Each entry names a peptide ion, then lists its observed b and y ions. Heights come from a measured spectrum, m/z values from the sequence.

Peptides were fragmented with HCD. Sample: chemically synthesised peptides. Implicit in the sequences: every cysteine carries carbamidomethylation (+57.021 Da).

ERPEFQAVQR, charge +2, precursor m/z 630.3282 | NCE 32
175.119 [0.390] y1
286.151 [0.599] b2
303.178 [0.080] y2
383.204 [0.016] b3
394.190 [0.057] b6^2
402.246 [0.039] y3
429.709 [0.066] b7^2
473.283 [0.082] y4
479.243 [0.026] b8^2
487.756 [0.290] y8^2
512.246 [0.090] b4
565.807 [0.930] y9^2
601.342 [0.094] y5
659.315 [0.035] b5
748.410 [0.235] y6
787.373 [0.078] b6
858.410 [0.214] b7
877.453 [0.068] y7
957.479 [0.224] b8
974.505 [1.000] y8
1085.537 [0.149] b9

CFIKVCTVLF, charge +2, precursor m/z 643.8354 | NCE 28
166.086 [0.586] y1
279.170 [1.000] y2
308.106 [0.390] b2
404.696 [0.072] b6^2
421.190 [0.206] b3
455.220 [0.482] b7^2
504.754 [0.182] b8^2
549.285 [0.080] b4
561.296 [0.044] b9^2
648.354 [0.225] b5
808.384 [0.151] b6
866.480 [0.078] y7
909.432 [0.556] b7
979.565 [0.076] y8
1008.501 [0.920] b8
1121.585 [0.089] b9

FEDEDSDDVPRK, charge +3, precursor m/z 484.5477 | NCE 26
147.113 [0.012] y1
200.637 [0.018] y3^2
250.171 [0.074] y4^2
277.118 [0.215] b2
303.214 [0.015] y2
307.685 [0.027] y5^2
365.198 [0.013] y6^2
392.145 [0.033] b3
400.267 [0.417] y3
408.714 [0.097] y7^2
466.228 [0.136] y8^2
499.335 [0.184] y4
521.188 [0.019] b4
530.749 [0.142] y9^2
588.262 [1.000] y10^2
614.362 [0.127] y5
636.215 [0.029] b5
652.784 [0.382] y11^2
723.247 [0.011] b6
729.389 [0.086] y6
816.421 [0.099] y7
838.274 [0.015] b7
931.448 [0.119] y8
953.301 [0.059] b8
1060.491 [0.011] y9

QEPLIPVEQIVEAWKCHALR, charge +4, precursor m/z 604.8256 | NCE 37
175.119 [0.385] y1
258.108 [0.853] b2
288.203 [0.124] y2
355.161 [0.149] b3
359.240 [0.231] y3
392.716 [0.116] y6^2
468.245 [0.364] b4
485.756 [0.289] y7^2
496.299 [0.376] y4
521.274 [0.434] y8^2
581.329 [0.958] b5
585.795 [0.543] y9^2
612.658 [0.172] y15^3
635.330 [1.000] y10^2
656.330 [0.904] y5
678.382 [0.149] b6
691.872 [0.366] y11^2
755.901 [0.356] y12^2
784.425 [0.667] y6
820.422 [0.364] y13^2
869.956 [0.149] y14^2
918.483 [0.355] y15^2
970.504 [0.595] y7
1041.541 [0.566] y8
1170.584 [0.581] y9
1269.652 [0.500] y10

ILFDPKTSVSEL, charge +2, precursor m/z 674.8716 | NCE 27
132.102 [0.155] y1
227.175 [0.766] b2
261.145 [0.058] y2
348.177 [0.101] y3
374.244 [0.065] b3
430.740 [0.057] y8^2
488.253 [0.025] y9^2
489.271 [0.160] b4
501.287 [0.019] b9^2
544.803 [0.028] b10^2
561.787 [0.038] y10^2
586.324 [0.034] b5
609.324 [0.055] b11^2
618.330 [0.025] y11^2
635.325 [0.014] y6
815.466 [0.027] b7
860.472 [1.000] y8
902.498 [0.049] b8
975.499 [0.238] y9
1001.567 [0.255] b9
1088.599 [0.229] b10
1122.568 [0.756] y10
1217.641 [0.184] b11
1235.652 [0.076] y11

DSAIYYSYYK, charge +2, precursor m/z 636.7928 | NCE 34
147.113 [0.244] y1
203.066 [0.231] b2
274.103 [0.413] b3
310.176 [0.431] y2
387.187 [0.105] b4
473.239 [0.248] y3
550.251 [0.034] b5
560.271 [0.401] y4
723.335 [0.458] y5
886.398 [1.000] y6
999.482 [0.237] y7
1070.519 [0.097] y8

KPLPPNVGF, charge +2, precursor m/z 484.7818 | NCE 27
166.086 [0.965] y1
223.108 [0.935] y2
226.155 [0.226] b2
267.176 [0.032] b5^2
322.176 [0.089] y3
324.197 [0.105] b6^2
339.239 [0.714] b3
373.732 [0.125] b7^2
402.242 [0.227] b8^2
436.292 [0.109] b4
533.272 [0.091] y5
630.325 [0.966] y6
647.388 [1.000] b6
743.409 [0.082] y7
746.456 [0.965] b7
803.477 [0.655] b8

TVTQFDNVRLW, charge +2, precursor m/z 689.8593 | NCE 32
201.123 [0.493] b2
205.097 [0.113] y1
302.171 [0.120] b3
318.181 [0.080] y2
474.282 [0.285] y3
531.272 [0.052] b9^2
573.351 [0.092] y4
687.394 [0.313] y5
802.421 [0.493] y6
949.489 [1.000] y7
1061.537 [0.123] b9
1077.548 [0.233] y8
1178.595 [0.535] y9

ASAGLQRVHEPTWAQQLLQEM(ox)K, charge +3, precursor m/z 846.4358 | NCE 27
147.113 [0.263] y1
294.148 [0.247] y2
423.191 [0.164] y3
460.757 [0.165] b9^2
525.278 [1.000] b10^2
551.249 [0.224] y4
624.328 [0.264] b12^2
664.333 [0.279] y5
717.368 [0.165] b13^2
744.879 [0.655] y12^2
752.886 [0.579] b14^2
777.417 [0.221] y6
816.916 [0.569] b15^2
880.945 [0.487] b16^2
905.476 [0.204] y7
920.506 [0.400] b9
937.487 [0.279] b17^2
1033.535 [0.282] y8
1049.549 [0.875] b10
1104.572 [0.271] y9
1122.580 [0.258] b20^2
1488.752 [0.218] y12

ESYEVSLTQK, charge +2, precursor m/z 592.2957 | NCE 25
147.113 [0.064] y1
217.082 [0.122] b2
275.171 [0.068] y2
288.671 [0.005] y5^2
338.205 [0.007] y6^2
376.219 [0.225] y3
380.145 [0.063] b3
402.727 [0.011] y7^2
484.258 [0.172] y8^2
489.303 [0.137] y4
509.188 [0.073] b4
527.774 [0.015] y9^2
576.335 [1.000] y5
608.256 [0.022] b5
675.404 [0.534] y6
695.288 [0.004] b6
804.446 [0.255] y7
808.372 [0.002] b7
909.420 [0.002] b8
967.509 [0.144] y8
1054.542 [0.024] y9

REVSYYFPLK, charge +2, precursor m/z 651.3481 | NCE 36
147.113 [0.385] y1
260.197 [0.198] y2
286.151 [0.022] b2
357.250 [0.542] y3
385.219 [0.015] b3
399.693 [0.028] b6^2
459.242 [0.007] y7^2
472.251 [0.049] b4
473.227 [0.005] b7^2
504.318 [0.078] y4
521.753 [0.007] b8^2
635.315 [0.451] b5
667.381 [0.007] y5
798.378 [0.994] b6
945.446 [1.000] b7
1042.499 [0.026] b8
1155.583 [0.084] b9